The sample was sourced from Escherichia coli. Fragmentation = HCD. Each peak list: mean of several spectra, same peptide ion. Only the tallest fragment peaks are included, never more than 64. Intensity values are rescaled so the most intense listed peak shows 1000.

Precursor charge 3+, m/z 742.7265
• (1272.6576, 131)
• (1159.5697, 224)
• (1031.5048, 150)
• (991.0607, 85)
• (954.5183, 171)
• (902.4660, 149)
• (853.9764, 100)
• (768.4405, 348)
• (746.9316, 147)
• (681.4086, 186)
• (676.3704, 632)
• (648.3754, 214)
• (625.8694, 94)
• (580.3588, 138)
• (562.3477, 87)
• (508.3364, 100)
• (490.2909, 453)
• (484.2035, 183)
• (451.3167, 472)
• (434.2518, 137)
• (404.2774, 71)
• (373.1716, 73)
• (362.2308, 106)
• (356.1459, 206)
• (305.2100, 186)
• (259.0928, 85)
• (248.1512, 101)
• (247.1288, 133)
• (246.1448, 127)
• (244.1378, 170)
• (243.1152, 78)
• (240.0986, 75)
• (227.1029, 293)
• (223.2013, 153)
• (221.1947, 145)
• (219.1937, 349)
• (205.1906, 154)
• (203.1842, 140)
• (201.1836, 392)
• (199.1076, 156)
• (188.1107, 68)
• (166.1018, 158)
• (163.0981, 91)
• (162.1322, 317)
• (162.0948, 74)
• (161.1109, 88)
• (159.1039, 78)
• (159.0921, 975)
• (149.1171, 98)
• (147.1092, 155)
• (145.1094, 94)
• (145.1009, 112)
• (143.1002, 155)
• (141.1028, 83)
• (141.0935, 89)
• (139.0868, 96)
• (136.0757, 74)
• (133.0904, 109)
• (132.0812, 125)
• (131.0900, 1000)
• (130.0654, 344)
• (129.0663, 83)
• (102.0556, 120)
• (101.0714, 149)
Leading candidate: (+304.21)-GQWPEEQLWSTEK(+304.21)
Posterior probability: 0.99
Chemical formula: C87[13C]14H152N24[15N]2O30; Intensity explained: 44%; Protein match: Starvation-sensing protein RspA (rspA, P38104); Organism: Escherichia coli; Order not fixed by the main ion series: P4-E5
Peaks accounted for:
• (1272.6576, 131) (b8)
• (1159.5697, 224) (b7)
• (1031.5048, 150) (b6)
• (991.0607, 85) (unknown)
• (954.5183, 171) (y5)
• (902.4660, 149) (b5)
• (853.9764, 100) (unknown)
• (768.4405, 348) (y4)
• (746.9316, 147) (unknown)
• (681.4086, 186) (y3)
• (676.3704, 632) (b3)
• (648.3754, 214) (a3)
• (625.8694, 94) (unknown)
• (580.3588, 138) (y2)
• (562.3477, 87) (y2-18)
• (508.3364, 100) (unknown)
• (490.2909, 453) (b2)
• (484.2035, 183) (int PEEQ)
• (451.3167, 472) (y1)
• (434.2518, 137) (unknown)
• (404.2774, 71) (unknown)
• (373.1716, 73) (unknown)
• (362.2308, 106) (b1)
• (356.1459, 206) (int PEE)
• (305.2100, 186) (whole tag)
• (259.0928, 85) (unknown)
• (248.1512, 101) (unknown)
• (247.1288, 133) (unknown)
• (246.1448, 127) (unknown)
• (244.1378, 170) (unknown)
• (243.1152, 78) (unknown)
• (240.0986, 75) (unknown)
• (227.1029, 293) (unknown)
• (223.2013, 153) (unknown)
• (221.1947, 145) (unknown)
• (219.1937, 349) (unknown)
• (205.1906, 154) (unknown)
• (203.1842, 140) (unknown)
• (201.1836, 392) (unknown)
• (199.1076, 156) (unknown)
• (188.1107, 68) (unknown)
• (166.1018, 158) (unknown)
• (163.0981, 91) (unknown)
• (162.1322, 317) (unknown)
• (162.0948, 74) (unknown)
• (161.1109, 88) (unknown)
• (159.1039, 78) (unknown)
• (159.0921, 975) (W immonium)
• (149.1171, 98) (unknown)
• (147.1092, 155) (unknown)
• (145.1094, 94) (unknown)
• (145.1009, 112) (unknown)
• (143.1002, 155) (unknown)
• (141.1028, 83) (unknown)
• (141.0935, 89) (unknown)
• (139.0868, 96) (unknown)
• (136.0757, 74) (unknown)
• (133.0904, 109) (unknown)
• (132.0812, 125) (unknown)
• (131.0900, 1000) (unknown)
• (130.0654, 344) (unknown)
• (129.0663, 83) (unknown)
• (102.0556, 120) (E immonium)
• (101.0714, 149) (Q immonium)